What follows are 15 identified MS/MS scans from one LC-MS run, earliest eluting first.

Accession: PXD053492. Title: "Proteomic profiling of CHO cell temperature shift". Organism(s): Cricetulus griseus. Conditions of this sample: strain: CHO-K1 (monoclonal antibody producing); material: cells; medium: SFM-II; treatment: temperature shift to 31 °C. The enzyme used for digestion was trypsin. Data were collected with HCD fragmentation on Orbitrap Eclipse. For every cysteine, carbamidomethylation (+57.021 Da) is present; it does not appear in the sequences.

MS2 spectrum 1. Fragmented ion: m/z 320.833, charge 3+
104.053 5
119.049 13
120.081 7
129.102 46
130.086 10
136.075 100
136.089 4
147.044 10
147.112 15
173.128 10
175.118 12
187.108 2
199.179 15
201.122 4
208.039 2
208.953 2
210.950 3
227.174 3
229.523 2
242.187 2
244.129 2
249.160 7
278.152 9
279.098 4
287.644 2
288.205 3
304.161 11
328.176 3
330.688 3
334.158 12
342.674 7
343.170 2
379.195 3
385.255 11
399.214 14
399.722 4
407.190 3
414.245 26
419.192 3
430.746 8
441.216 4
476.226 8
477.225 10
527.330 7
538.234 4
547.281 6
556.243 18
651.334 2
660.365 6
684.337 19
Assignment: YIKDYMK
Confidence: 99%
Other possibilities: none close
Peak annotations: y1 = 147.112, y2 = 278.152, y3 = 441.216, y4 = 556.243, y5 = 684.337, y5^2 = 342.674, y6^2 = 399.214, y1-H2O = 129.102, y1-NH3 = 130.086, y4-H2O = 538.234, y5-NH3^2 = 334.158, a2 = 249.160, int(IK) = 242.187, int(KD) = 244.129, int(DY) = 279.098, int(KDY) = 407.190, Imm-M = 104.053, Imm-Y = 136.075

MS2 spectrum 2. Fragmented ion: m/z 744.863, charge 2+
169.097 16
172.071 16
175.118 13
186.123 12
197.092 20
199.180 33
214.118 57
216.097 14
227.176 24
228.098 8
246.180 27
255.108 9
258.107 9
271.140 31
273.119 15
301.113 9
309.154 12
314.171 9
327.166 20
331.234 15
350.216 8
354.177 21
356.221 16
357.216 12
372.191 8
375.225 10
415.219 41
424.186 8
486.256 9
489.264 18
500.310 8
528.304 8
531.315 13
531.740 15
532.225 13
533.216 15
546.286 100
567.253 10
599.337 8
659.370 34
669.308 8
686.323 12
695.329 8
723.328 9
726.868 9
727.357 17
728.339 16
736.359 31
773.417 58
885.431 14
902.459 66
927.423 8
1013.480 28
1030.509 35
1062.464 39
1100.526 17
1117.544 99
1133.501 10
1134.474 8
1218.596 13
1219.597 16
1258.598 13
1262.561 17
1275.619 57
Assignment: VNGTSQENIGNEVK
Confidence: 99%
Other possibilities: none close
Peak annotations: y2 = 246.180, y3 = 375.225, y4 = 489.264, y5 = 546.286, y6 = 659.370, y7 = 773.417, y8 = 902.459, y9 = 1030.509, y10 = 1117.544, y11 = 1218.596, y12 = 1275.619, y13^2 = 695.329, b2 = 214.118, b3 = 271.140, b4 = 372.191, y3-H2O = 357.216, y8-NH3 = 885.431, y9-NH3 = 1013.480, y10-NH3 = 1100.526, y12-NH3 = 1258.598, y13-H2O^2 = 686.323, b2-NH3 = 197.092, b4-H2O = 354.177, a2 = 186.123, precursor-NH3^2 = 736.359, int(NG) = 172.071, int(SQ) = 216.097, int(NGT-H2O) = 255.108, int(QE) = 258.107, int(NGT) = 273.119, int(GNE) = 301.113, y11+i = 1219.597

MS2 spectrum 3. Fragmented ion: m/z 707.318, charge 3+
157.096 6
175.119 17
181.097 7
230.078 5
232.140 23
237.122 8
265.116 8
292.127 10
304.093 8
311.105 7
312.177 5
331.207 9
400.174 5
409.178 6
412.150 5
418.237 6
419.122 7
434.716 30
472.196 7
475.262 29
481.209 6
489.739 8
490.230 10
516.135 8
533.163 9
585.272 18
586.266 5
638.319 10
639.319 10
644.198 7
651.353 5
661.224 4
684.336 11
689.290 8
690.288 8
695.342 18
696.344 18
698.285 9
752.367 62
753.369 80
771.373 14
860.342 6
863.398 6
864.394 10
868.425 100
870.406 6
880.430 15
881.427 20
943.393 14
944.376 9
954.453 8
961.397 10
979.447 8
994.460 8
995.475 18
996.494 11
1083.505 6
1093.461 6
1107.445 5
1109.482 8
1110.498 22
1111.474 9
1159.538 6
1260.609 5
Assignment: SGPSGNSCITYQPSVSGEHR
Confidence: 90%
Other possibilities: none close
Peak annotations: y1 = 175.119, y2 = 312.177, y5 = 585.272, y6 = 684.336, y7 = 771.373, y8 = 868.425, y8^2 = 434.716, y9 = 996.494, y10 = 1159.538, y11 = 1260.609, b9 = 860.342, b10 = 961.397, y4-NH3 = 481.209, y7-H2O = 753.369, y9-NH3 = 979.447, y9-H2O^2 = 489.739, y9-NH3^2 = 490.230, b10-H2O = 943.393, b10-NH3 = 944.376, b11-NH3 = 1107.445, int(TY-CO) = 237.122, int(TY) = 265.116, int(YQ) = 292.127
Another precursor seems to contribute: DGMDNQGGYGSVGR, charge 2, m/z 706.79; its peaks: y2 = 232.140, b3 = 304.093, y3 = 331.207, y4 = 418.237, b4 = 419.122, y5 = 475.262, b5 = 533.163, y6 = 638.319, b6 = 661.224, y7 = 695.342, y8 = 752.367, y9 = 880.430, y10 = 994.460

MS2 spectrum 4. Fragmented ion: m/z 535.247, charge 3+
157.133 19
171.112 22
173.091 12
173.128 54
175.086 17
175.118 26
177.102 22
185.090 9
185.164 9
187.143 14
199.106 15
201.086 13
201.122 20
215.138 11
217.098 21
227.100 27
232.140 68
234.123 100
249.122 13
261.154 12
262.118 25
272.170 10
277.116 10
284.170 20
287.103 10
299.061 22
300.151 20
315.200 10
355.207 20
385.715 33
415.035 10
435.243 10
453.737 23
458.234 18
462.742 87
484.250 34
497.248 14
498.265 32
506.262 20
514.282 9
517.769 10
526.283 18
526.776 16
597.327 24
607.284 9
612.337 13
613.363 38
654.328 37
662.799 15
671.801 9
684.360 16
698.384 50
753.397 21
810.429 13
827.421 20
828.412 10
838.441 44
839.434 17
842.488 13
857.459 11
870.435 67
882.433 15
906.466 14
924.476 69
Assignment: NFEDSSPETIEAHK
Confidence: 99%
Other possibilities: none close
Peak annotations: y2 = 284.170, y3 = 355.207, y4 = 484.250, y5 = 597.327, y6 = 698.384, y7 = 827.421, y8 = 924.476, y8^2 = 462.742, y9^2 = 506.262, y11^2 = 607.284, y12^2 = 671.801, b2 = 262.118, y8-H2O = 906.466, y8-H2O^2 = 453.737, y9-H2O^2 = 497.248, y12-H2O^2 = 662.799, a2 = 234.123

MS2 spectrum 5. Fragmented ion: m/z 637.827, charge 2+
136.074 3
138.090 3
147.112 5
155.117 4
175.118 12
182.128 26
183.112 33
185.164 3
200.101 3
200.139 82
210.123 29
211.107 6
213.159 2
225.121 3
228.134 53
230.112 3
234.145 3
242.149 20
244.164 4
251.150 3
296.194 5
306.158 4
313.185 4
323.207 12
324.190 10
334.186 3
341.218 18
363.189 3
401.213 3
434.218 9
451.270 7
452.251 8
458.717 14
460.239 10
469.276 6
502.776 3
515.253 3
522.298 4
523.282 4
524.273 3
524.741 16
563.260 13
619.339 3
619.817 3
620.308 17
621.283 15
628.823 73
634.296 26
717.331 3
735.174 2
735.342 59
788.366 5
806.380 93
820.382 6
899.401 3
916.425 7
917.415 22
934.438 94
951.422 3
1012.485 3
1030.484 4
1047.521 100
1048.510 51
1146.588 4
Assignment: QVIQATAEQMR
Confidence: 99%
Other possibilities: none close
Peak annotations: y1 = 175.118, y2 = 306.158, y3 = 434.218, y4 = 563.260, y5 = 634.296, y6 = 735.342, y7 = 806.380, y8 = 934.438, y9 = 1047.521, y10 = 1146.588, b2 = 228.134, b3 = 341.218, b4 = 469.276, y6-H2O = 717.331, y7-H2O = 788.366, y8-H2O = 916.425, y8-NH3 = 917.415, y8-H2O^2 = 458.717, b2-H2O = 210.123, b2-NH3 = 211.107, b3-H2O = 323.207, b3-NH3 = 324.190, b4-H2O = 451.270, b4-NH3 = 452.251, b5-H2O = 522.298, b5-NH3 = 523.282, a2 = 200.139, precursor-H2O^2 = 628.823, int(VI-CO) = 185.164, int(QA) = 200.101, int(VI) = 213.159, int(IQ) = 242.149, int(IQA) = 313.185

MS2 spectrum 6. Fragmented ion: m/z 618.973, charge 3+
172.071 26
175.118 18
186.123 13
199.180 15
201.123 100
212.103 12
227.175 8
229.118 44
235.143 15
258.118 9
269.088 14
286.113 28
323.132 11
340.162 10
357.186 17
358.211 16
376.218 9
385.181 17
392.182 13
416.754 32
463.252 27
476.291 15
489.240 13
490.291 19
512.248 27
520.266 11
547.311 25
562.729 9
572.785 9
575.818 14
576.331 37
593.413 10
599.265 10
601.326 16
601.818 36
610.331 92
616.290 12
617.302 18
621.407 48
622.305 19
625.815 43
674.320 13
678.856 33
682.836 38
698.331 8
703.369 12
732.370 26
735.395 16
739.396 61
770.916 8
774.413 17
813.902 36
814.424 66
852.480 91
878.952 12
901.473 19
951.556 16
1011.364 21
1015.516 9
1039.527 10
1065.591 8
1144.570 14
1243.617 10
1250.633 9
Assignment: DLYVNPNHQATLGQER
Confidence: 99%
Other possibilities: none close
Peak annotations: y1 = 175.118, y4 = 489.240, y6 = 703.369, y7 = 774.413, y9 = 1039.527, y9^2 = 520.266, y11 = 1250.633, y11^2 = 625.815, y12^2 = 682.836, y13^2 = 732.370, y14^2 = 813.902, b2 = 229.118, b3 = 392.182, y11-NH3^2 = 617.302, y12-NH3^2 = 674.320, a2 = 201.123
Another precursor seems to contribute: GNNVLYISTQK, charge 2, m/z 618.83; its peaks: b2 = 172.071, b3 = 286.113, y3 = 376.218, b4 = 385.181, y4 = 463.252, y5 = 576.331, y6 = 739.396, y7 = 852.480, y9 = 1065.591

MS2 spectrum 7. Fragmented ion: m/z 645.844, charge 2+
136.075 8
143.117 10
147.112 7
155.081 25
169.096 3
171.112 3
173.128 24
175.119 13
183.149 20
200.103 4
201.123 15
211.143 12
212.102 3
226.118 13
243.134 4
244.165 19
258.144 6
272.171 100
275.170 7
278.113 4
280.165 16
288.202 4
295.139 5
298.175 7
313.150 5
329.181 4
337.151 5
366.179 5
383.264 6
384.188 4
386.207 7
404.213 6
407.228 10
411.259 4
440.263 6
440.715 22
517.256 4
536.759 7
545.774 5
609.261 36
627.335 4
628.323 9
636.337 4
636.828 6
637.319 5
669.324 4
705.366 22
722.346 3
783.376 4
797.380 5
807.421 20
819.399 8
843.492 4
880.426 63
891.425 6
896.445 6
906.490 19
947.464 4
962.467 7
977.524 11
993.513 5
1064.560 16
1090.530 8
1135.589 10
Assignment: LSPLPGGPGAGDPR
Confidence: 95%
Other possibilities: none close
Peak annotations: y1 = 175.119, y2 = 272.171, y7 = 669.324, y9 = 783.376, y10 = 880.426, y10^2 = 440.715, y11 = 993.513, b2 = 201.123, b3 = 298.175, b4 = 411.259, b3-H2O = 280.165, a2 = 173.128, a4 = 383.264, int(PGG) = 212.102, int(PGGPG) = 366.179
Another precursor seems to contribute: GPASAVTAEVYPK, charge 2, m/z 645.34; its peaks: y1 = 147.112, b2 = 155.081, b3 = 226.118, y2 = 244.165, b4 = 313.150, b5 = 384.188, y3 = 407.228, y7 = 807.421, y8 = 906.490, y9 = 977.524, y10 = 1064.560

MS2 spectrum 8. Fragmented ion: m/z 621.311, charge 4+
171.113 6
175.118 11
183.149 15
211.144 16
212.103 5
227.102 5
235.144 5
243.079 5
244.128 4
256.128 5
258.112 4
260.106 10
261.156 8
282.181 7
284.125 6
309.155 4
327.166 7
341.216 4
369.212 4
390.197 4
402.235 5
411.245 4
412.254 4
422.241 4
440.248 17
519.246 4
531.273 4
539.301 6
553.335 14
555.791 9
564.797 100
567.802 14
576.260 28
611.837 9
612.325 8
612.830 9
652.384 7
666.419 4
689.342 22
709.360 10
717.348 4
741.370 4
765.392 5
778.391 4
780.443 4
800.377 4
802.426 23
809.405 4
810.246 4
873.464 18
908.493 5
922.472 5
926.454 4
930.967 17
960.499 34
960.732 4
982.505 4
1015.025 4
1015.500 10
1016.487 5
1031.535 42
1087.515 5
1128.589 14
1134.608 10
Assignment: VAEGPPAPFQEQIVDHHVEGPTK
Confidence: 90%
Other possibilities: none close
Peak annotations: y4 = 402.235, y5 = 531.273, y16^2 = 930.967, y19^3 = 709.360, b2 = 171.113
Another precursor seems to contribute: LPASALLGEENK, charge 2, m/z 621.34; its peaks: b2 = 211.144, y2 = 261.156, b3 = 282.181, b4 = 369.212, y3 = 390.197, b5 = 440.248, y4 = 519.246, b6 = 553.335, y5 = 576.260, b7 = 666.419, y7 = 802.426, y8 = 873.464, y9 = 960.499, y10 = 1031.535, y11 = 1128.589

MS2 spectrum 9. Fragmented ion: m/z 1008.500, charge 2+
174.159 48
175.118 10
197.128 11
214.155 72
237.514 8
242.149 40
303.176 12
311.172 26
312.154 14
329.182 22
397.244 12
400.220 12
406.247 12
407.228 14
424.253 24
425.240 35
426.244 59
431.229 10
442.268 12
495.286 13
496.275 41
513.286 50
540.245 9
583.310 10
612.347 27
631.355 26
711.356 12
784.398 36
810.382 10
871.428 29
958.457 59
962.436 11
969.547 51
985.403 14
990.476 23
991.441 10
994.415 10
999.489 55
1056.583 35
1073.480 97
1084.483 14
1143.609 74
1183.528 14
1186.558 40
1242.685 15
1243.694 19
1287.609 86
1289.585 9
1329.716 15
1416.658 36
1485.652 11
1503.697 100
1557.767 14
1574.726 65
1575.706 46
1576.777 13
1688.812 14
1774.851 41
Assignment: QISLASETLDSSGDVSPGPR
Confidence: 99%
Other possibilities: none close
Peak annotations: y1 = 175.118, y4 = 426.244, y5 = 513.286, y6 = 612.347, y8 = 784.398, y9 = 871.428, y10 = 958.457, y11 = 1073.480, y12 = 1186.558, y13 = 1287.609, y14 = 1416.658, y16 = 1574.726, y18 = 1774.851, b2 = 242.149, b3 = 329.182, b4 = 442.268, b15 = 1503.697, y15-H2O = 1485.652, b3-H2O = 311.172, b3-NH3 = 312.154, b4-H2O = 424.253, b4-NH3 = 425.240, b5-H2O = 495.286, b5-NH3 = 496.275, b6-NH3 = 583.310, b7-H2O = 711.356, a2 = 214.155, precursor-H2O^2 = 999.489

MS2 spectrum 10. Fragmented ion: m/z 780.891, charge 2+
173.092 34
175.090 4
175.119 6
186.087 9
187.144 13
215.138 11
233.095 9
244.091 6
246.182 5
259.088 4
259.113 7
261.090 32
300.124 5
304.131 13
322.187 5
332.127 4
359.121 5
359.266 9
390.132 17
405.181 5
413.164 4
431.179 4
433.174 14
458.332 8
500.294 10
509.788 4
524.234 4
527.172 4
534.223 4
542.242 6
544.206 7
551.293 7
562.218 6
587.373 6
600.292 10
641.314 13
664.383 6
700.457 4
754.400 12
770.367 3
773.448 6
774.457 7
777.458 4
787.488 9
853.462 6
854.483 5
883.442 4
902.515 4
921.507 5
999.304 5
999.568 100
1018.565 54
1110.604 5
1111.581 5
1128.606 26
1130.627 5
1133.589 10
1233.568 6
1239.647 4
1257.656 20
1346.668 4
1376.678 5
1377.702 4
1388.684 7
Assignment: TAMEEPDSLEVLVK
Confidence: 99%
Other possibilities: none close
Peak annotations: y2 = 246.182, y3 = 359.266, y4 = 458.332, y5 = 587.373, y6 = 700.457, y7 = 787.488, y8 = 902.515, y9 = 999.568, y9^2 = 500.294, y10 = 1128.606, y11 = 1257.656, y12 = 1388.684, b2 = 173.092, b3 = 304.131, b4 = 433.174, b5 = 562.218, y10-H2O = 1110.604, y10-NH3 = 1111.581, y11-H2O = 1239.647, b5-H2O = 544.206, a4 = 405.181, a5 = 534.223, int(ME-CO) = 233.095, int(ME) = 261.090, int(AME) = 332.127, int(MEE) = 390.132, int(PDSLE) = 542.242, int(PDSLEV) = 641.314
Another precursor seems to contribute: GQNEDPGSLLTQFR, charge 2, m/z 781.38; its peaks: y1 = 175.119, b2 = 186.087, y2 = 322.187, y4 = 551.293, y6 = 777.458, y8 = 921.507, y9 = 1018.565, y10 = 1133.589, y12 = 1376.678

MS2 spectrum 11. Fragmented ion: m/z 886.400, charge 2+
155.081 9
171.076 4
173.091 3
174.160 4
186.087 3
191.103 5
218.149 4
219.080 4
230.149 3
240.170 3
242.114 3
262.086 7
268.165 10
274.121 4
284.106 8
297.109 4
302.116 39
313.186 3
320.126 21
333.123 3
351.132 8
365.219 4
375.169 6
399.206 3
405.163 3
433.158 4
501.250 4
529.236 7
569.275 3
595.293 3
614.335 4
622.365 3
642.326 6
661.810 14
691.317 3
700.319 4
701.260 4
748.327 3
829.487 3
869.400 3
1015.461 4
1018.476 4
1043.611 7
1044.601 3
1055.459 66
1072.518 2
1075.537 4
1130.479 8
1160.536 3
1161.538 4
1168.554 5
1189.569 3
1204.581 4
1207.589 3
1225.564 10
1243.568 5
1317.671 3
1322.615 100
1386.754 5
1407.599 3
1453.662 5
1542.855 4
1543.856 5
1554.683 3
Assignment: LYDHIDFNMEEFAK
Confidence: 90%
Other possibilities: none close
Peak annotations: y2 = 218.149, y3 = 365.219, y8 = 1015.461, y9 = 1130.479, y10 = 1243.568, y12^2 = 748.327, b4 = 529.236, b5 = 642.326, b8 = 1018.476, b11 = 1407.599, b12 = 1554.683, y10-H2O = 1225.564, a4 = 501.250

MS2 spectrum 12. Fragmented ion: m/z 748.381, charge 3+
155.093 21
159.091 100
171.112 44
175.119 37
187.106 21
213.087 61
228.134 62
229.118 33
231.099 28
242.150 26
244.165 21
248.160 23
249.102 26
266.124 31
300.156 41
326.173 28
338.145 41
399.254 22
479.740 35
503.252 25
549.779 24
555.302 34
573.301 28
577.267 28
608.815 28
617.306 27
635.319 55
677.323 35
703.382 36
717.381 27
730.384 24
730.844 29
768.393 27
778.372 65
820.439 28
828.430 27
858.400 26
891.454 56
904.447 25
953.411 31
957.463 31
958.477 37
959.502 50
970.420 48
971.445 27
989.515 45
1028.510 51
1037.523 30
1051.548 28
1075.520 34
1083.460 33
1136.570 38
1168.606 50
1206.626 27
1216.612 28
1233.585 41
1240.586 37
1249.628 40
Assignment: HQLGGPIWADPIHDLDFVGR
Confidence: 90%
Other possibilities: none close
Peak annotations: y1 = 175.119, y8 = 958.477, y8^2 = 479.740, y10 = 1168.606, y16^2 = 904.447, y18^2 = 989.515, b2 = 266.124, b7 = 703.382, b10 = 1075.520, b2-NH3 = 249.102, int(LGG) = 228.134, int(DPI) = 326.173, Imm-W = 159.091

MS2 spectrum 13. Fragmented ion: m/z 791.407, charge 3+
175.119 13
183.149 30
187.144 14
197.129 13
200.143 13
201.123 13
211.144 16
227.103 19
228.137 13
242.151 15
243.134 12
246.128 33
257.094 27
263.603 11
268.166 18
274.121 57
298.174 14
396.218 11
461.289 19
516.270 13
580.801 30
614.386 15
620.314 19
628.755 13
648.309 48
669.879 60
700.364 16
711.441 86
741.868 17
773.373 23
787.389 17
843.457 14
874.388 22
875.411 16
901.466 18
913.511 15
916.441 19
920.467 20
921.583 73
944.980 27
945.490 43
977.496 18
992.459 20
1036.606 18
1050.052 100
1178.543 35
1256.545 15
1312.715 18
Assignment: LCPLSFGEGVEFDPLPPKEIK
Confidence: 90%
Other possibilities: none close
Peak annotations: y5 = 614.386, y6 = 711.441, y8 = 921.583, y8^2 = 461.289, y9 = 1036.606, y11 = 1312.715, y16^2 = 901.466, y17^2 = 944.980, y19^2 = 1050.052, b2 = 274.121, a2 = 246.128, int(PLS) = 298.174

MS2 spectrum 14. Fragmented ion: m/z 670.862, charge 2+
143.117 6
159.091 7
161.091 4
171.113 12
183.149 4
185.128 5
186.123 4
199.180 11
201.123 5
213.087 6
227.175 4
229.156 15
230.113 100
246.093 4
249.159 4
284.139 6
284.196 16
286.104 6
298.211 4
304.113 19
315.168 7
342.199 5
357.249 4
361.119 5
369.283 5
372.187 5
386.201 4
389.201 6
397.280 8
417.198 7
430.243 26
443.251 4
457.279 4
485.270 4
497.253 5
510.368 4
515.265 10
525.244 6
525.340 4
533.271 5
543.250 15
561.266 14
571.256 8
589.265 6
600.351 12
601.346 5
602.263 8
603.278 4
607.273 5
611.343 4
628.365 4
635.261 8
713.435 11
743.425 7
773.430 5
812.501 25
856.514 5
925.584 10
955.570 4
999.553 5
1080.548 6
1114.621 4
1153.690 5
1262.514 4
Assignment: VALILQNMDLPN
Confidence: 99%
Other possibilities: none close
Peak annotations: y2 = 230.113, y5 = 589.265, b2 = 171.113, b3 = 284.196, b4 = 397.280, b5 = 510.368, y2-NH3 = 213.087, y5-H2O = 571.256, a2 = 143.117, a4 = 369.283, int(ALI) = 298.211, int(NMD) = 361.119
Another precursor seems to contribute: TSDLIVLGLPWK, charge 2, m/z 671.39; its peaks: b3 = 304.113, b4 = 417.198, y3 = 430.243, y5 = 600.351, y6 = 713.435, y7 = 812.501, y8 = 925.584, y10 = 1153.690

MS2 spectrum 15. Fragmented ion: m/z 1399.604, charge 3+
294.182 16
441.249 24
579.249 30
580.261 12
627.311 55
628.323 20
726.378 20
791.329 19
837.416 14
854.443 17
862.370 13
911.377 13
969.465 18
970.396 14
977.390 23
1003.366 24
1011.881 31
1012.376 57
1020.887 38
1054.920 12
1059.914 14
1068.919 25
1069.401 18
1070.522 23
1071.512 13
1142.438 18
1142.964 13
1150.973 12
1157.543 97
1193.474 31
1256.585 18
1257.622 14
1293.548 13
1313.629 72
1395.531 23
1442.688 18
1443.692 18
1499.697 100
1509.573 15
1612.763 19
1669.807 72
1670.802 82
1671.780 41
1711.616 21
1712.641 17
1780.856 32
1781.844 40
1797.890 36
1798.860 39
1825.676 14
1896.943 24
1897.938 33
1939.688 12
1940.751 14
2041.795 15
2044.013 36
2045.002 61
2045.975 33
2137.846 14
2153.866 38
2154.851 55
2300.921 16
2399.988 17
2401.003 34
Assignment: DYGSRPDADSESDNSDNNTIFVQGLGEGVSTDQVGEFFK
Confidence: 90%
Other possibilities: none close
Peak annotations: y2 = 294.182, y3 = 441.249, y5 = 627.311, y6 = 726.378, y7 = 854.443, y8 = 969.465, y9 = 1070.522, y10 = 1157.543, y12 = 1313.629, y13 = 1442.688, y14 = 1499.697, y15 = 1612.763, y16 = 1669.807, y17 = 1797.890, y18 = 1896.943, y19 = 2044.013, b5 = 579.249, b7 = 791.329, b8 = 862.370, b9 = 977.390, b11 = 1193.474, b13 = 1395.531, b14 = 1509.573, b16 = 1711.616, b17 = 1825.676, b18 = 1939.688, b19^2 = 1020.887, b20 = 2153.866, b21 = 2300.921, b21^2 = 1150.973, b22 = 2399.988, y7-NH3 = 837.416, y17-NH3 = 1780.856, b19-H2O^2 = 1011.881, b19-NH3^2 = 1012.376, b20-NH3^2 = 1068.919, b21-NH3^2 = 1142.438, y13+i = 1443.692, y16+i = 1670.802, y17-NH3+i = 1781.844, y18+i = 1897.938, y19+i = 2045.002, b20+i = 2154.851, b22+i = 2401.003